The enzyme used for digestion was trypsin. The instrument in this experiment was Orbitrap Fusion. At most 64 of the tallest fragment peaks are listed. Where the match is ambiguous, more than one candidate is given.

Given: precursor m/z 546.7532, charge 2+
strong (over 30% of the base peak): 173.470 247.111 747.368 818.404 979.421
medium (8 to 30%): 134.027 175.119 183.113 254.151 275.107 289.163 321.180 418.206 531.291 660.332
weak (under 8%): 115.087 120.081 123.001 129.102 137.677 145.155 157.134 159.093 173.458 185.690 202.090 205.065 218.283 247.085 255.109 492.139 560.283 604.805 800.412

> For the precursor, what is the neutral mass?
Result 1091.492 Da; calc: (m/z − 1.00728) × 2.

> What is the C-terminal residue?
R = arginine.

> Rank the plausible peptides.
  IC(cm)ASEIENR (confidence 99%)

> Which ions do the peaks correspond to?
175.119 y1
247.111 a2
275.107 b2
289.163 y2
418.206 y3
531.291 y4
660.332 y5
747.368 y6
818.404 y7
979.421 y8

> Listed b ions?
b2.

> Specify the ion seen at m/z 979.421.
That's y8 at m/z 979.421, in other words the last 8 residues (CASEIENR), charge 1+.